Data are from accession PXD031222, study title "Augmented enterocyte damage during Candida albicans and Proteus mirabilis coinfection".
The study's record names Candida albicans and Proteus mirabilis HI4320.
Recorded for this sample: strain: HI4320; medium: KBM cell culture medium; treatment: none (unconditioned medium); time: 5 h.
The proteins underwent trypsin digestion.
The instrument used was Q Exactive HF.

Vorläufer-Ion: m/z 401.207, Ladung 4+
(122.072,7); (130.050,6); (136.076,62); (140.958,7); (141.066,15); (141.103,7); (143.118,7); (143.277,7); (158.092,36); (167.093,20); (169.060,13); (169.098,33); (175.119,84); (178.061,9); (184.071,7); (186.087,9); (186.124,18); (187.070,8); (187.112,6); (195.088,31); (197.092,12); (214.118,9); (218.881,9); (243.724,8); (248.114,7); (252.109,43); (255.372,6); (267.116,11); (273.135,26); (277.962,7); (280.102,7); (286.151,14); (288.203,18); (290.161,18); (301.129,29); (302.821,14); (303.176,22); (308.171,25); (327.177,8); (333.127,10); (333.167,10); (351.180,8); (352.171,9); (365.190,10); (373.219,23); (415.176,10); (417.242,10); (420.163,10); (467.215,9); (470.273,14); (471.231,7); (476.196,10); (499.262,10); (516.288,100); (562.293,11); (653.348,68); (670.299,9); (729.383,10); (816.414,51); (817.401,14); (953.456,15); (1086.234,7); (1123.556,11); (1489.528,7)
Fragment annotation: 175.119 [y1 +R], 303.176 [y2 +Q], 516.288 [y4 +NV], 653.348 [y5 +H], 327.177 [y5(2+)], 816.414 [y6 +Y], 953.456 [y7 +H], 562.293 [y9(2+) +GL], 214.118 [b2 +VN], 158.092 [y1-NH3], 286.151 [y2-NH3], 499.262 [y4-NH3], 197.092 [b2-NH3], 186.124 [a2], 167.093 [int. GH-CO], 186.087 [int. NA], 195.088 [int. GH], 252.109 [int. HN], 273.135 [int. HY-CO], 301.129 [int. HY], 308.171 [int. HGL], 365.190 [int. GHGL], 471.231 [int. GLHY], 136.076 [imm(Y)]
Top hit: VNAGHGLHYHNVQR [99%]
PTMs: none
Chemical formula: C69H104N26O19
Cleavages seen: 8 of 13
Protein match: Pyridoxine 5'-phosphate synthase (pdxJ, B4F044)
Residues: 189-202
Taxon: Proteus mirabilis
Neutral mass: 1600.799 Da
Order not fixed by the main ion series: V1-N2, A3-H5, G6-L7, N11-V12